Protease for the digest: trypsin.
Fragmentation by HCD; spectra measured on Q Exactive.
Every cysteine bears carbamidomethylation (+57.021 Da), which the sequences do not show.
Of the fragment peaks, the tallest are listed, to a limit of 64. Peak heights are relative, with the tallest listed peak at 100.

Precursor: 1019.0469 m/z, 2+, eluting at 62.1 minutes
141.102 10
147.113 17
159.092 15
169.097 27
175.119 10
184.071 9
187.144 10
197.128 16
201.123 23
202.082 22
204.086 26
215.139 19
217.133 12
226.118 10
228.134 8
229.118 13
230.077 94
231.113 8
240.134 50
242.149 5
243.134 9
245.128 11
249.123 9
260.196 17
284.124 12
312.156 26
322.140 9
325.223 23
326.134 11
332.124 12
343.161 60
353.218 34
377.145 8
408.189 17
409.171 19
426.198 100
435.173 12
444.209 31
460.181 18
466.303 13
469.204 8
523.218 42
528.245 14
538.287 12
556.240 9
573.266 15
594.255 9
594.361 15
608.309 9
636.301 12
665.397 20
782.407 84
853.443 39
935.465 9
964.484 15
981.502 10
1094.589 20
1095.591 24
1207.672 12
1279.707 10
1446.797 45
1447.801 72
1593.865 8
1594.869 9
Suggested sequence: NDLTFPAAILQAPFYDLK (probable, 90%)
Error: +8.5 ppm
Explained intensity: 77%
Residues the ladder does not order: N1-D2, P6-A8, P13-F14, Y15-D16
Labelled peaks: 147.11 is y1, 260.20 is y2, 538.29 is y4, 782.41 is y6, 853.44 is y7, 981.50 is y8, 1094.59 is y9, 1207.67 is y10, 1446.80 is y13, 1593.87 is y14, 230.08 is b2, 343.16 is b3, 444.21 is b4, 964.48 is y8-NH3, 326.13 is b3-NH3, 426.20 is b4-H2O, 573.27 is b5-H2O, 202.08 is a2, 141.10 is internal-PA-CO, 169.10 is internal-PA, 187.14 is internal-LT-CO, 197.13 is internal-LT-H2O, 201.12 is internal-DL-CO, 215.14 is internal-LT, 217.13 is internal-FP-CO, 229.12 is internal-DL, 231.11 is internal-TF-H2O, 240.13 is internal-PAA, 242.15 is internal-LQ, 245.13 is internal-FP, 249.12 is internal-TF, 353.22 is internal-PAAI, 408.19 is internal-PFY, 466.30 is internal-PAAIL, 523.22 is internal-PFYD, 594.36 is internal-PAAILQ, 636.30 is internal-PFYDL, 1095.59 is y9 isotope, 1447.80 is y13 isotope, 1594.87 is y14 isotope